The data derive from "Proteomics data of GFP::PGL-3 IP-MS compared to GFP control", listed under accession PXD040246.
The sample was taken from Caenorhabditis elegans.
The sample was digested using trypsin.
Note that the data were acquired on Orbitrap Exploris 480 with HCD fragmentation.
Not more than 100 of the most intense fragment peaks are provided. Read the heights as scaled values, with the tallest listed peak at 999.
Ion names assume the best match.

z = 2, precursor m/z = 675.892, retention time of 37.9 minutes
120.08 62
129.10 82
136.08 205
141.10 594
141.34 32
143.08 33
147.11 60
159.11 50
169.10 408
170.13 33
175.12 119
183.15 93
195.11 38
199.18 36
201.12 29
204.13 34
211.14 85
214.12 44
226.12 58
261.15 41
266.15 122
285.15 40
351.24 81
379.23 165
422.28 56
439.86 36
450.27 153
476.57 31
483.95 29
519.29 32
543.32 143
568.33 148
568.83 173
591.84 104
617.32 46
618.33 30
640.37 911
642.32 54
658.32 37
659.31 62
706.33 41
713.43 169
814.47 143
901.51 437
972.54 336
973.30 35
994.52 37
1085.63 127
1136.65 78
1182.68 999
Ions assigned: 141.10 [a2]; 169.10 [b2]; 175.12 [y1]; 183.15 [int PL-CO]; 195.11 [int PP]; 201.12 [int TV]; 211.14 [int PL]; 266.15 [b3]; 379.23 [b4]; 422.28 [a5]; 450.27 [b5]; 519.29 [b6-H2O]; 543.32 [y5]; 591.84 [y12++]; 640.37 [y13++]; 713.43 [y7]; 814.47 [y8]; 901.51 [y9]; 972.54 [y10]; 1085.63 [y11]; 1182.68 [y12]
Ranking:
- APPLASTGLPATVR: 0.99
Mods: none; Formula: C60H103N17O18; Matched intensity: 75%; Cleavages seen: 9 of 13; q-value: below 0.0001; Protein: LIN-65L (lin-65, Q95XN0); Species: Caenorhabditis elegans; Residues whose order the peaks leave open: G8-L9, P10-V13